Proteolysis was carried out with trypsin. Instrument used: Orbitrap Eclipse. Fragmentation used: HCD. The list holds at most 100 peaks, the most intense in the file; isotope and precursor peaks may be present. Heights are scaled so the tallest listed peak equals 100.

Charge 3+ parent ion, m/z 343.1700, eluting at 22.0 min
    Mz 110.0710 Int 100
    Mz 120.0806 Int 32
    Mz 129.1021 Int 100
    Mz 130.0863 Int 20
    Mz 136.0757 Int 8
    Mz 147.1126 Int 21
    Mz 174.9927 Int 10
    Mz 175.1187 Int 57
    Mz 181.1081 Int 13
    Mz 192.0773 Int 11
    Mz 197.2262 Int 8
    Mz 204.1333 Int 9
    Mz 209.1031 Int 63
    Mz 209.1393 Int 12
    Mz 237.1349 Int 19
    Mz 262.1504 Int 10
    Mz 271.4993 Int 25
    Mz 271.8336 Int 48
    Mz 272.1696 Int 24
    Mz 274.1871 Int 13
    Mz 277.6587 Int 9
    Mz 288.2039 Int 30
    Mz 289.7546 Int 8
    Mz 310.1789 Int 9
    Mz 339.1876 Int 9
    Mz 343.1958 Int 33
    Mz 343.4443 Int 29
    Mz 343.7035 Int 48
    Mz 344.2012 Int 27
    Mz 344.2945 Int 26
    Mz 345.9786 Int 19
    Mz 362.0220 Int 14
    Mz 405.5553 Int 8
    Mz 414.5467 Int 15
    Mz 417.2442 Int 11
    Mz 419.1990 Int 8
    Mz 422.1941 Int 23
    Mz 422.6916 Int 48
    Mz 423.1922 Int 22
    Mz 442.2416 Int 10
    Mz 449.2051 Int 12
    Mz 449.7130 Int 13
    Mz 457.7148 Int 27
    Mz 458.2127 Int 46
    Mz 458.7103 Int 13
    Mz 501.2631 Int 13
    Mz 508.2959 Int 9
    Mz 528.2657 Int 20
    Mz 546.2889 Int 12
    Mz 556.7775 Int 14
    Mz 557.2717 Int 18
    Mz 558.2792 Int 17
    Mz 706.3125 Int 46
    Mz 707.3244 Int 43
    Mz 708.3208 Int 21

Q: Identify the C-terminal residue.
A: R, that is, arginine.

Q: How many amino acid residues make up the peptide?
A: 8 residues in total.

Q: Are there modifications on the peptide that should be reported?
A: Yes. Modification(s): carbamidomethylation on C4.

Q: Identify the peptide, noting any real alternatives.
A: LAHC[+57.0215]EELR - 99%

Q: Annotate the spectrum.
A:
mz,ion
110.0710,immonium H
175.1187,y(1)
288.2039,y(2)
417.2442,y(3)
422.1941,y(6)^2+
449.2051,y(7)-17^2+
457.7148,y(7)^2+
546.2889,y(4)
706.3125,y(5)

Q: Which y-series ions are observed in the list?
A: y1, y2, y3, y4, y5, y6 and y7.

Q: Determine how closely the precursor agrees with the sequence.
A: The error is -3.4 ppm relative to the theoretical m/z of 343.1712.

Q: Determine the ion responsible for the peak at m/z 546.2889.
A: At m/z 546.2889: y(4), corresponding to the last 4 residues (EELR), charge 1+.